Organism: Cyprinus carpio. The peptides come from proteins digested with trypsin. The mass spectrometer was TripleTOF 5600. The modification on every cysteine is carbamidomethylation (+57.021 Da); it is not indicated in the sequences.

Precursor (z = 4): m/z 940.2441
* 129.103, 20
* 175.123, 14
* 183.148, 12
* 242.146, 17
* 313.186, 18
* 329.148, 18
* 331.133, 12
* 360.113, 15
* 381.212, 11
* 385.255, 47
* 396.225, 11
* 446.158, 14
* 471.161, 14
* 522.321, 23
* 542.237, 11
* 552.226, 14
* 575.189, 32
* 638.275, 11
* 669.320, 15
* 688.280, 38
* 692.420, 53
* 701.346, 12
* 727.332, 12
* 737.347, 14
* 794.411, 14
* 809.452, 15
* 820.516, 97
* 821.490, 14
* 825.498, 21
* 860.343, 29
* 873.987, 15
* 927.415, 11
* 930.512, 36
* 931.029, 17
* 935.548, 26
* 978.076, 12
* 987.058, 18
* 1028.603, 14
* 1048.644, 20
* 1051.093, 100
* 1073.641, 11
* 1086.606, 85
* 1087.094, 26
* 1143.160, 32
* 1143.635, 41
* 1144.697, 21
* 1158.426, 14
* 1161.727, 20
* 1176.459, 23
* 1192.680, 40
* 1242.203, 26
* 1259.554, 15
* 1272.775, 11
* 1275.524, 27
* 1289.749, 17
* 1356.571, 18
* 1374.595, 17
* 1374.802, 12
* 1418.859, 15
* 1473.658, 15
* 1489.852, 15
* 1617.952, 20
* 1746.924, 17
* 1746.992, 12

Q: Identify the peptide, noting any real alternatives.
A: SQDDEIGDGTTGVVVLAGALLEQAEQLLDKGIHPIR (confidence 99%)

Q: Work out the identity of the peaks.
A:
y19++ 1051.093
y7 820.516
y20++ 1086.606
y6 692.420
y3 385.255
y22++ 1192.680
b6 688.280
y16++ 930.512
y21++ 1143.160
b5 575.189
b8 860.343
b13 1275.524
y8 935.548
y23++ 1242.203
y4 522.321
b12 1176.459
y10-NH3 1144.697
y10 1161.727
y9 1048.644
internal-LAGA 313.186
b14-H2O 1356.571
y17++ 987.058
y15 1746.924
b14 1374.595
y11 1289.749
y14++ 809.452
b15 1473.658
y13 1489.852
y15++ 873.987
b4 446.158
y17-H2O++ 978.076

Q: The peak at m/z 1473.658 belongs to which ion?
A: Ion: b15. m/z: 1473.658. Corresponds to the first 15 residues (SQDDEIGDGTTGVVV), charge 1+.

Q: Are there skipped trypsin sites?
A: 1, located after K30.